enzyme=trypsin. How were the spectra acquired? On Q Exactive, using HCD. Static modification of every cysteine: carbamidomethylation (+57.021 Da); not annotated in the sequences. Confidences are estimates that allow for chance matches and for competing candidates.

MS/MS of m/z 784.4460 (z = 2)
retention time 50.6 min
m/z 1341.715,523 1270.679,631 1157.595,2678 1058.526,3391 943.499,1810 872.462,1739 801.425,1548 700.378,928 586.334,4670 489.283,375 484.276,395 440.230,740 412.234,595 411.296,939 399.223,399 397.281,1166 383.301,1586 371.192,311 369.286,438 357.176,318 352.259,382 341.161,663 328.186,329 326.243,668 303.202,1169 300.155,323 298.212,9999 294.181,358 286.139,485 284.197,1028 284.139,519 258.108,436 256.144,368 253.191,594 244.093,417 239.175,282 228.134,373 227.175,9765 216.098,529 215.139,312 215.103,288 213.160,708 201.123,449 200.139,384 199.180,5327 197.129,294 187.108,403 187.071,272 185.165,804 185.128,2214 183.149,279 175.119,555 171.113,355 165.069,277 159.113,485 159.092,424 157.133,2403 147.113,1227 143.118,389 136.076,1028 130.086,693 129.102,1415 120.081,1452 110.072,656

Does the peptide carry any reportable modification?
No modifications to list.

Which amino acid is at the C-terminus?
It is lysine (K).

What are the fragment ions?
147.113 (y1), 303.202 (y3), 489.283 (y4), 586.334 (y5), 700.378 (y6), 801.425 (y7), 872.462 (y8), 943.499 (y9), 1058.526 (y10), 1157.595 (y11), 1270.679 (y12), 1341.715 (y13), 227.175 (b2), 298.212 (b3), 411.296 (b4), 129.102 (y1-H2O), 130.086 (y1-NH3), 199.180 (a2), 383.301 (a4), 157.133 (internal LA-CO), 185.128 (internal LA), 185.165 (internal IV-CO), 187.071 (internal DA), 187.108 (internal VD-CO), 213.160 (internal IV), 215.103 (internal VD), 216.098 (internal TN), 256.144 (internal PW-CO), 258.108 (internal DAA), 284.139 (internal PW), 284.197 (internal AIV), 286.139 (internal VDA), 328.186 (internal IVD), 341.161 (internal PWG), 357.176 (internal VDAA), 397.281 (internal LAIV), 399.223 (internal AIVD), 440.230 (internal PWGV), 159.092 (Imm-W)

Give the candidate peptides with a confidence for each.
LLAIVDAATNPWGVK, 99%

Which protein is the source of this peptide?
Protein QmcA (VSAL_II0280, B6EQQ6), residues 143 to 157.